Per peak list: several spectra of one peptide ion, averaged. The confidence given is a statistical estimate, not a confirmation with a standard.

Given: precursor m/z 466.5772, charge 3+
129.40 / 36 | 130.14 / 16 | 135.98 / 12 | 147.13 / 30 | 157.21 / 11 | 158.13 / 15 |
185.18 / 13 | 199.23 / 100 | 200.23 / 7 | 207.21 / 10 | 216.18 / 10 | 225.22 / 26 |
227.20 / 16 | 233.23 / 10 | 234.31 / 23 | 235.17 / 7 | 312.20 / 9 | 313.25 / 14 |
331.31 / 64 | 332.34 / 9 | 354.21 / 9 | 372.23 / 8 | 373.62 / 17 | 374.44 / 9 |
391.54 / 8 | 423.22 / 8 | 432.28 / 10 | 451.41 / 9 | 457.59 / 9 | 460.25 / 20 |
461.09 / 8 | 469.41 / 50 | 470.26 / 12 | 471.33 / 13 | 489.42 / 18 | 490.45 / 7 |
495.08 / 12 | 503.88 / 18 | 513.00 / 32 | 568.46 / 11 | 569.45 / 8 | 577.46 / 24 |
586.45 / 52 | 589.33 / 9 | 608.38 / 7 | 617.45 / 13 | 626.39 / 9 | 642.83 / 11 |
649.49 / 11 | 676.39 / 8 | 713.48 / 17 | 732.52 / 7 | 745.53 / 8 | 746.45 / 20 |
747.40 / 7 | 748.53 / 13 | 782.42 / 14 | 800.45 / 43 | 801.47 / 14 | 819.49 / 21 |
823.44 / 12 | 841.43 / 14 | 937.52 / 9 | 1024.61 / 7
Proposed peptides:
1) LIFSHSSHGTPSK (confidence 99%)
Mods: none | Explained intensity: 54% | Bond coverage: 11 of 12 | Stretches of unproven order: S7-H8
Labelled peaks: 199.23 -> a2 | 331.31 -> y3 | 586.45 -> y11^2+ | 469.41 -> y9^2+ | 800.45 -> y8 | 513.00 -> y10^2+ | 147.13 -> y1 | 234.31 -> y2 | 489.42 -> y5 | 713.48 -> y7 | 227.20 -> b2 | 130.14 -> y1-NH3 | 313.25 -> y3-H2O or y9^3+ | 801.47 -> y8 M+1 | 471.33 -> y5-H2O | 617.45 -> b12-H2O^2+ | 642.83 -> y12^2+ | 432.28 -> y4 | 937.52 -> y9 | 626.39 -> y6 or b12^2+ | 391.54 -> y11^3+ | 608.38 -> y6-H2O | 1024.61 -> y10 | 490.45 -> y5 M+1

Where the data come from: Material from Zea mays was analysed. The fragmentation method was HCD. Low-resolution MS/MS; allow 0.5 m/z on fragment masses.